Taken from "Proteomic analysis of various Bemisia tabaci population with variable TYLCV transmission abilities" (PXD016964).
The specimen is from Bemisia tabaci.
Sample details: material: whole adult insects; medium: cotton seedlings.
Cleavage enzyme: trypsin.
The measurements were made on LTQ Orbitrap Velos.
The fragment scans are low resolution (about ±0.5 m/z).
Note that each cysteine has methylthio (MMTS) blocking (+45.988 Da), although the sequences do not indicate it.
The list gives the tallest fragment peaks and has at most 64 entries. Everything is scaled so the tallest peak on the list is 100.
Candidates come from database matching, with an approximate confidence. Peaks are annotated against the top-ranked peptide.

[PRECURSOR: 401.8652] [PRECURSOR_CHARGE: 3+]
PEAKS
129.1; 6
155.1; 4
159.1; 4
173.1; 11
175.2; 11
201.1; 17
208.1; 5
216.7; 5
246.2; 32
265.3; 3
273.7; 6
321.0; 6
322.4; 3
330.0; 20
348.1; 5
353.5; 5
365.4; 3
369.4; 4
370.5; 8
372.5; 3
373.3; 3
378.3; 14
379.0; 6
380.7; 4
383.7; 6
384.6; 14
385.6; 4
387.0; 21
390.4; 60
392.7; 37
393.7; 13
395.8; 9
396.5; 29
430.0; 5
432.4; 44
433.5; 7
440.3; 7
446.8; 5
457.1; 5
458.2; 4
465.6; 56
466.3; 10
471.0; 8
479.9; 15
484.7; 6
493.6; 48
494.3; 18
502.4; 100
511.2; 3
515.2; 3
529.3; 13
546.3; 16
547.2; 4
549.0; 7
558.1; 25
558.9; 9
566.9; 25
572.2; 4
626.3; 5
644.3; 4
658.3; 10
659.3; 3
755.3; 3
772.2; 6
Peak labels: W immonium (159.1), a2 (173.1), y1 (175.2), b2 (201.1), y2 (246.2), b5++ (265.3), y4++ (273.7), b7++ (387.0), y3 (432.4), y3 13C (433.5), b8++ (479.9), y8++ (502.4), b5-H2O (511.2), b9++ (515.2), b5 (529.3), y4 (546.3), y4 13C (547.2), y9++ (566.9), b6 (658.3), b6 13C (659.3)
Sequences that fit: {"AEKAEENWAR": "99%"}
PTMs: none
Monoisotopic mass: 1202.5680 Da
Precursor error: +4.8 ppm
Share of listed intensity explained: 41%
From protein: Myosin heavy chain, muscle (BEMITA_LOCUS1370, A0A9P0A0Z4)
Organism: Bemisia tabaci
Neutral mass: 1202.574 Da